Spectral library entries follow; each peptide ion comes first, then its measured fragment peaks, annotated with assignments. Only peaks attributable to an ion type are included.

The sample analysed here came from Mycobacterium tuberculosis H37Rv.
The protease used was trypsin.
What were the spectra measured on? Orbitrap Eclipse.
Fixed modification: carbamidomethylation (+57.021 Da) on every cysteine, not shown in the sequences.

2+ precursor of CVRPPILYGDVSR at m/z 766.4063
• 112.086 → 7 "imm R-NH3"
• 133.043 → 6 "a1"
• 136.075 → 11 "imm Y"
• 158.092 → 7 "y1-NH3"
• 175.119 → 46 "y1"
• 232.111 → 21 "a2"
• 245.125 → 8 "y2-NH3"
• 260.105 → 9 "b2"
• 361.220 → 70 "y3"
• 416.207 → 61 "b3"
• 558.807 → 34 "y10(2+)"
• 628.346 → 14 "y11-NH3(2+)"
• 757.393 → 17 "precursor-H2O(2+)"
• 757.896 → 40 "precursor-NH3(2+)"
• 836.489 → 20 "b7"
• 1019.550 → 14 "y9"
• 1116.605 → 100 "y10"
• 1171.593 → 89 "b10"
• 1270.664 → 11 "b11"
Probability correct: 99%

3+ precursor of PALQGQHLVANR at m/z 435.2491
• 110.071 → 84 "imm H"
• 141.102 → 47 "a2"
• 169.097 → 37 "b2"
• 175.119 → 41 "y1"
• 272.136 → 17 "y2-NH3"
• 289.160 → 13 "y2"
• 350.219 → 36 "internal-HLV"
• 355.211 → 33 "y6(2+)"
• 360.200 → 26 "y3"
• 459.268 → 100 "y4"
• 503.269 → 35 "y9-NH3(2+)"
• 572.352 → 60 "y5"
• 595.323 → 12 "b6"
• 709.412 → 54 "y6"
• 837.469 → 17 "y7"
• 894.486 → 47 "y8"
Probability correct: 90%

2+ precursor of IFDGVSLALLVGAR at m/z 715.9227
• 120.081 → 19 "imm F"
• 175.120 → 14 "y1"
• 201.124 → 10 "internal-SL"
• 228.136 → 4 "internal-VGA"
• 233.166 → 32 "a2"
• 261.162 → 13 "b2"
• 263.104 → 4 "internal-FD"
• 272.127 → 8 "internal-DGV"
• 303.181 → 10 "y3"
• 320.127 → 8 "internal-FDG"
• 376.191 → 5 "b3"
• 402.247 → 13 "y4"
• 419.197 → 6 "internal-FDGV"
• 433.212 → 8 "b4"
• 504.284 → 10 "a5"
• 515.332 → 10 "y5"
• 532.286 → 4 "b5"
• 628.417 → 19 "y6"
• 699.456 → 43 "y7"
• 812.542 → 24 "y8"
• 899.573 → 100 "y9"
• 998.643 → 12 "y10"
• 1055.663 → 27 "y11"
• 1170.687 → 69 "y12"
• 1317.767 → 12 "y13"
Probability correct: 99%

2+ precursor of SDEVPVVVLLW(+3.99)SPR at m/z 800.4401
• 159.091 → 4 "imm W"
• 169.133 → 11 "internal-VP-CO"
• 175.071 → 5 "a2"
• 175.118 → 13 "y1"
• 197.128 → 9 "internal-VP"
• 203.066 → 20 "b2"
• 272.170 → 5 "y2"
• 296.198 → 9 "internal-VPV"
• 332.109 → 43 "b3"
• 359.202 → 7 "y3"
• 395.263 → 7 "internal-VPVV"
• 431.179 → 5 "b4"
• 549.278 → 10 "y4"
• 662.362 → 10 "y5"
• 775.448 → 9 "y6"
• 874.516 → 18 "y7"
• 973.583 → 21 "y8"
• 1072.652 → 8 "y9"
• 1169.703 → 100 "y10"
Probability correct: 90%

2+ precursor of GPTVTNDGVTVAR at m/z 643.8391
• 127.086 → 19 "a2"
• 155.081 → 9 "b2"
• 175.119 → 12 "y1"
• 238.119 → 23 "b3-H2O"
• 246.157 → 5 "y2"
• 256.129 → 29 "b3"
• 337.187 → 10 "b4-H2O"
• 446.273 → 9 "y4"
• 557.798 → 11 "y11-H2O(2+)"
• 602.363 → 37 "y6"
• 615.328 → 5 "y12(2+)"
• 717.389 → 20 "y7"
• 831.434 → 36 "y8"
• 932.481 → 100 "y9"
• 1031.549 → 21 "y10"
• 1132.600 → 19 "y11"
Probability correct: 99%